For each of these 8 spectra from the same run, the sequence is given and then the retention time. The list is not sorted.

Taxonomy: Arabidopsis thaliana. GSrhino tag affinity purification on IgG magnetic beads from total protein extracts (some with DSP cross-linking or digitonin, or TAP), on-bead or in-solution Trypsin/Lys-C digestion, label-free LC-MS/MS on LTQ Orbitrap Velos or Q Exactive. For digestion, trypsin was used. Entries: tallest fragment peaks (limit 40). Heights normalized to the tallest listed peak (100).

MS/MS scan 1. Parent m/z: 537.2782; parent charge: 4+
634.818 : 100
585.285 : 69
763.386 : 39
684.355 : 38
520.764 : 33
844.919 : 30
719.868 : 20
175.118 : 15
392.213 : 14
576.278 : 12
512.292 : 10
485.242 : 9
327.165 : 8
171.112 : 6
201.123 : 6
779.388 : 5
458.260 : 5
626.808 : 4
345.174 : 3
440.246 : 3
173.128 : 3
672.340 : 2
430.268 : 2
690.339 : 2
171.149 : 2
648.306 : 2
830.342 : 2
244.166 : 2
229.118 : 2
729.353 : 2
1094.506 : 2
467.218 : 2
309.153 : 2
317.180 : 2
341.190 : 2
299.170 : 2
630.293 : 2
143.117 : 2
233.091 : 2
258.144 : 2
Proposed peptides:
1) IGSSIYSAVVEAADRDVTHR (firm)
Peaks accounted for:
a2	143.117
b2	171.112
internal SI-CO	173.128
y1	175.118
internal SI	201.123
internal VE	229.118
b3	258.144
a4	317.180
b4-H2O	327.165
b4	345.174
y6++	392.213
a5	430.268
b5-H2O	440.246
b5	458.260
y8++	485.242
y4	512.292
y9++	520.764
y10-H2O++	576.278
y10++	585.285
y11++	634.818
y12++	684.355
b7-H2O	690.339
y13++	719.868
y14++	763.386
b8	779.388
y15++	844.919
Recorded at 42.0 min

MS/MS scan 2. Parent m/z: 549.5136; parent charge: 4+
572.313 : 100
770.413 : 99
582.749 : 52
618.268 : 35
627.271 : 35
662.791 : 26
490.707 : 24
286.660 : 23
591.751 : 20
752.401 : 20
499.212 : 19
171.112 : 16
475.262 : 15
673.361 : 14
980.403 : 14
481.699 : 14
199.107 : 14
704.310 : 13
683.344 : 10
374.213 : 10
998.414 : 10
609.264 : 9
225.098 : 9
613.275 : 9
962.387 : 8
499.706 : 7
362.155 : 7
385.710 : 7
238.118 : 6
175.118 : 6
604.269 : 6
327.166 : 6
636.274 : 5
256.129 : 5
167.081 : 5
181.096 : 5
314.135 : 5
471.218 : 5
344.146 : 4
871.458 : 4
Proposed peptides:
1) HSHHHSSSTPSAATPTPTAGAR (firm)
Peaks accounted for:
internal TP-CO	171.112
y1	175.118
internal TP-H2O	181.096
internal TP	199.107
b2	225.098
internal PSA-H2O	238.118
internal PSA	256.129
y6++	286.660
internal PSAA	327.166
b3-H2O	344.146
b3	362.155
y4	374.213
y8++	385.710
a4	471.218
y5	475.262
b9-H2O++	490.707
b4	499.212
b9++	499.706
y6	572.313
b11-H2O++	582.749
b11++	591.751
b5-H2O	618.268
b12++	627.271
b5	636.274
b13++	662.791
y7	673.361
b14-H2O++	704.310
y8-H2O	752.401
y8	770.413
y9	871.458
b9-H2O	980.403
b9	998.414
Recorded at 27.8 min

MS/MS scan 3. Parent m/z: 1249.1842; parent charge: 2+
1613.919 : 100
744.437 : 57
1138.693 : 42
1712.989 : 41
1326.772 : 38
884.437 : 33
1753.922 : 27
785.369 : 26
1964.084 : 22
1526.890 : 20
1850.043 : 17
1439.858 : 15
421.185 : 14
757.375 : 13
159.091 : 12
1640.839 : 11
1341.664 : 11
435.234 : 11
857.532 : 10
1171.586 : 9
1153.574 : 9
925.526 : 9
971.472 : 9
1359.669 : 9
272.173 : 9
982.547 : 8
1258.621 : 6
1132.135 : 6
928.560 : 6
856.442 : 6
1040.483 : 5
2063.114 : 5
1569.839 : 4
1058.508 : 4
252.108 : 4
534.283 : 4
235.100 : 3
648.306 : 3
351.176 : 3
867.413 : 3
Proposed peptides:
1) SFWINHVSSLSTPLAIPLVYPR (firm)
Peaks accounted for:
imm W	159.091
internal NH	252.108
y2	272.173
internal NHV	351.176
b3	421.185
y3	435.234
b5	648.306
y6	744.437
a6	757.375
b6	785.369
a7	856.442
y7	857.532
b7-NH3	867.413
b7	884.437
y17++	925.526
y8	928.560
b8	971.472
b9-H2O	1040.483
b9	1058.508
y20++	1132.135
y10	1138.693
b10-H2O	1153.574
b10	1171.586
b11	1258.621
y12	1326.772
b12-H2O	1341.664
b12	1359.669
y13	1439.858
y14	1526.890
y15	1613.919
b15	1640.839
y16	1712.989
b16	1753.922
y17	1850.043
b19	2063.114
Recorded at 44.9 min

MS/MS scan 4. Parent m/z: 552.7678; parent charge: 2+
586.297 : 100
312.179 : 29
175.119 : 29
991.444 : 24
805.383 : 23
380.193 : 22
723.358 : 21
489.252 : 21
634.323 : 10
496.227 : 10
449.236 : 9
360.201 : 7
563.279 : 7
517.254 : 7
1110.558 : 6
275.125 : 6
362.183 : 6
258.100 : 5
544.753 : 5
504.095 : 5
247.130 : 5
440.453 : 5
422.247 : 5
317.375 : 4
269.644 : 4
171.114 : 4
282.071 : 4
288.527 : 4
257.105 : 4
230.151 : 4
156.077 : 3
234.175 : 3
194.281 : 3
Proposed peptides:
1) LGEGNANHHR (firm)
Peaks accounted for:
b2	171.114
y1	175.119
y2	312.179
y3	449.236
y9++	496.227
y4	563.279
y5	634.323
y7	805.383
y9	991.444
Recorded at 25.0 min

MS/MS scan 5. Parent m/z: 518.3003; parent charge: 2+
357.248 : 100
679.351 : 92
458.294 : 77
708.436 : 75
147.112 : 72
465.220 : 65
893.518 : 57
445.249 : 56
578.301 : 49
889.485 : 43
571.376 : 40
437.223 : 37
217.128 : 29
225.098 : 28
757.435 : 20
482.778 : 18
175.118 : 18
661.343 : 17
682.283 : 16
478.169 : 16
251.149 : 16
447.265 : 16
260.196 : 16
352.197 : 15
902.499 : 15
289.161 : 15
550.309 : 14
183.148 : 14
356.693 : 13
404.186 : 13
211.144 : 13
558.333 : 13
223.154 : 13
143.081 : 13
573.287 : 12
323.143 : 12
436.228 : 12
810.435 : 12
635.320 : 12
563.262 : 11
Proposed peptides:
1) AAGQHITPLK (firm)
Peaks accounted for:
b2	143.081
y1	147.112
internal PL-CO	183.148
internal PL	211.144
internal HI-CO	223.154
internal HI	251.149
y2	260.196
internal GQH	323.143
internal HIT	352.197
y3	357.248
internal GQHI	436.228
a5	437.223
b9++	445.249
y8++	447.265
y4	458.294
b5	465.220
y9++	482.778
a6	550.309
y5	571.376
b6	578.301
b7-H2O	661.343
b7	679.351
y6	708.436
b9	889.485
y8	893.518
Recorded at 30.4 min

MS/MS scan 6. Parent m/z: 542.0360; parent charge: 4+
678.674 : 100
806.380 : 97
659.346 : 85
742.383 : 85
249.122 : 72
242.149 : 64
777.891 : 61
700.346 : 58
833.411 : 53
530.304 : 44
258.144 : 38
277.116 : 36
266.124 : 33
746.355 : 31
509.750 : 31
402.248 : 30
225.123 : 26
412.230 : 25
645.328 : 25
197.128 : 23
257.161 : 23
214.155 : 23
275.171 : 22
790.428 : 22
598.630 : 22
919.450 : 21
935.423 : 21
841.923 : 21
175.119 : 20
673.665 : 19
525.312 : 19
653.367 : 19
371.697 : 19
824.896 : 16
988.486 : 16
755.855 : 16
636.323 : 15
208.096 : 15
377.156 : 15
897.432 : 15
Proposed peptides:
1) IQLQQHQLEQEHQLHQK (firm)
Peaks accounted for:
a2	214.155
b2-NH3	225.123
b2	242.149
y2-H2O	257.161
y2-NH3	258.144
y2	275.171
y3	412.230
y4	525.312
y10-H2O++	636.323
y10++	645.328
y5	653.367
b16+++	673.665
y11-H2O++	700.346
y12++	777.891
y6	790.428
y13-NH3++	833.411
y13++	841.923
y14-NH3++	897.432
Recorded at 31.4 min

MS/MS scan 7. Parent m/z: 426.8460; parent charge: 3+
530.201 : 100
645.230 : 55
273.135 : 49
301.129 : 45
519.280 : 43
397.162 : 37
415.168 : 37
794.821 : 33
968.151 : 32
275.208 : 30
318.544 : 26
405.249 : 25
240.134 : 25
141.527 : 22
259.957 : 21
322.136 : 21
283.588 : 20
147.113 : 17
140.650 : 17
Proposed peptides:
1) HYNDDDDEKK (good)
2) HYDNDDDEKK (speculative)
The fragments do not clearly separate these candidates.
Peaks accounted for (top candidate):
y1	147.113
a2	273.135
y2	275.208
b2	301.129
b3-H2O	397.162
b3	415.168
y4	519.280
b4	530.201
b5	645.230
Recorded at 24.4 min

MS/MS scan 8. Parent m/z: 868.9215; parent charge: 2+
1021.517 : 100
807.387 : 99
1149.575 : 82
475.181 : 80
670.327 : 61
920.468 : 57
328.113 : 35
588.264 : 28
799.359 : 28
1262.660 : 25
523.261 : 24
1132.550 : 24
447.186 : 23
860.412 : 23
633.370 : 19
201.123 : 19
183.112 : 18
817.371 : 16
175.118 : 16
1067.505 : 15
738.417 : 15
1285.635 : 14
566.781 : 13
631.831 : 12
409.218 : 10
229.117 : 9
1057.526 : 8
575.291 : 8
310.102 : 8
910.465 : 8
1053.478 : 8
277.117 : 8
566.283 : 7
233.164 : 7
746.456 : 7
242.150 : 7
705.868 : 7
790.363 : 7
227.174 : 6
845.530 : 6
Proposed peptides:
1) (-17.03)-QSEFLQTLHFNSFR (firm)
Peaks accounted for:
y1	175.118
internal LQ	242.150
internal EF	277.117
b3-H2O	310.102
b3	328.113
y3	409.218
a4	447.186
b4	475.181
y4	523.261
y9-H2O++	566.283
y9-NH3++	566.781
y9++	575.291
b5	588.264
y10++	631.831
y5	670.327
y6-NH3	790.363
b7-H2O	799.359
y6	807.387
b7	817.371
precursor-NH3++	860.412
y7	920.468
y8	1021.517
b9	1067.505
y9-NH3	1132.550
y9	1149.575
y10	1262.660
Recorded at 44.5 min